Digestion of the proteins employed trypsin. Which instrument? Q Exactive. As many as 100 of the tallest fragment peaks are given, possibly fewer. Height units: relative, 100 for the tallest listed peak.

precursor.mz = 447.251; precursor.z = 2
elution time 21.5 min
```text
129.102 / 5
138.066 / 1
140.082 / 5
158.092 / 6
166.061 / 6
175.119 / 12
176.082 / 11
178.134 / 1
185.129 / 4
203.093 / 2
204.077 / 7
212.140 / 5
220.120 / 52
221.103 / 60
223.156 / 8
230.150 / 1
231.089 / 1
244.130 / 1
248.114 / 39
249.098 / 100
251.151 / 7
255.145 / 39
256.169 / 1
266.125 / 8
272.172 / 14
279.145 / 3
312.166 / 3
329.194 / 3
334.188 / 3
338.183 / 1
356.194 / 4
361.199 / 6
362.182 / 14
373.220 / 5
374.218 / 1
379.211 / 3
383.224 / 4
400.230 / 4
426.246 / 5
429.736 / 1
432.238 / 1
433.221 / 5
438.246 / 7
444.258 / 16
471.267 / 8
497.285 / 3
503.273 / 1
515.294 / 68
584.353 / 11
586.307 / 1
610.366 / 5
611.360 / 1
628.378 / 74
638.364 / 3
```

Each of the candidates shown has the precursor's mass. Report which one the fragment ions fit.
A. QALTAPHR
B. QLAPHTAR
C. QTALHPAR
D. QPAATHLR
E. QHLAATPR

Answer E: QHLAATPR.

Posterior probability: 99%
Peaks accounted for: y1-NH3 158.092, y1 175.119, int(LA) 185.129, int(HL-CO) 223.156, int(AAT) 244.130, b2-H2O 248.114, b2-NH3 249.098, int(HL) 251.151, y2-NH3 255.145, b2 266.125, y2 272.172, y3-NH3 356.194, b3-H2O 361.199, b3-NH3 362.182, y3 373.220, y7-H2O++ 374.218, b3 379.211, y7++ 383.224, y4-H2O 426.246, b4-H2O 432.238, b4-NH3 433.221, precursor-H2O++ 438.246, y4 444.258, y5-H2O 497.285, b5-H2O 503.273, y5 515.294, y6-H2O 610.366, y6 628.378